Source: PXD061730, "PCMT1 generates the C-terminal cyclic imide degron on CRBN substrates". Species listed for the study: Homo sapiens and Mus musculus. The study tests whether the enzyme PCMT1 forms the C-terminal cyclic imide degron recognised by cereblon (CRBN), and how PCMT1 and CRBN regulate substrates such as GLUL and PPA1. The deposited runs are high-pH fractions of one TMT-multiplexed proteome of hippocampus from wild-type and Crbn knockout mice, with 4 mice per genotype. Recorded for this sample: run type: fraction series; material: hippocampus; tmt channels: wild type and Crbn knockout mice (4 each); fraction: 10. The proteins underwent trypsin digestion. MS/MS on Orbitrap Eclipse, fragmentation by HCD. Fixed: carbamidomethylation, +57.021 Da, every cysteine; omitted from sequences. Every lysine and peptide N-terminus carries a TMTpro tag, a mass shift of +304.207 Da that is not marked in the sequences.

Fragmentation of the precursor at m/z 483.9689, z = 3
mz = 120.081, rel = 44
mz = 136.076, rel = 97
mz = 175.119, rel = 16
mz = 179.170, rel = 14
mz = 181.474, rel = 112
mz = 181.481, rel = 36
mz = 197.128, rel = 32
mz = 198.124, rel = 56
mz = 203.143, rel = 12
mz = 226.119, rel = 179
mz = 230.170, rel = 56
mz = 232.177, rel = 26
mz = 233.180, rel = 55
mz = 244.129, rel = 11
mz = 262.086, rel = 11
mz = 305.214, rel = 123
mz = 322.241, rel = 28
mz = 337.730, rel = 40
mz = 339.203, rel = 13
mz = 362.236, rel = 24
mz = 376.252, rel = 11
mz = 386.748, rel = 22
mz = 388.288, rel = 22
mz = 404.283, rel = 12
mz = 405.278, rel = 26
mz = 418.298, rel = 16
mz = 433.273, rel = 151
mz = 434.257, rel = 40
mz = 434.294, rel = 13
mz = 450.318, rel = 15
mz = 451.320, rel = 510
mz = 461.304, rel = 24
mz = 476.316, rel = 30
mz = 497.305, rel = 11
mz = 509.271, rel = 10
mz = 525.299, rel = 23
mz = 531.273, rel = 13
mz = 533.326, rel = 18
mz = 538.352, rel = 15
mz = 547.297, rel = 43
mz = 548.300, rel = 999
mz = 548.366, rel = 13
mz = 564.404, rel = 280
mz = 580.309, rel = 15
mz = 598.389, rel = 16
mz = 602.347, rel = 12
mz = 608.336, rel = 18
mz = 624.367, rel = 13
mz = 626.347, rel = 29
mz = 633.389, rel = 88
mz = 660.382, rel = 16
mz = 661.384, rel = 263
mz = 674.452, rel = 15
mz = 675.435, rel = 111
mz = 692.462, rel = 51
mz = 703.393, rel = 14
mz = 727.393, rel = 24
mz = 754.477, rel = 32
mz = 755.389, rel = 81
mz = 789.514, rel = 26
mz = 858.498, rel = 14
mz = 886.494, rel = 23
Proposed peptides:
  QDLPQIK 0.99
Modified residues: only the fixed ones
Molecular formula: C53[13C]14H114N12[15N]4O18
Theoretical neutral mass: 1448.8848 Da
Precursor mass error: +0.0 ppm
Intensity explained: 72%
Bonds covered: 6 of 6
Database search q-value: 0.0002
Protein match: Required for meiotic nuclear division protein 1 homolog (Rmnd1, Q8CI78)
Protein's organism: Mus musculus
Peak labels: y1 (451.320); y2 (564.404); y3 (692.462); y4 (789.514); b1 (433.273); b2 (548.300); b3 (661.384); b5 (886.494); y1-NH3 (434.294); y3-H2O (674.452); y3-NH3 (675.435); y4-NH3++ (386.748); b2-NH3 (531.273); a1 (405.278); a3 (633.389); a5 (858.498); int. PQ-CO (198.124); int. PQ (226.119); int. LPQ (339.203); tag ion (305.214)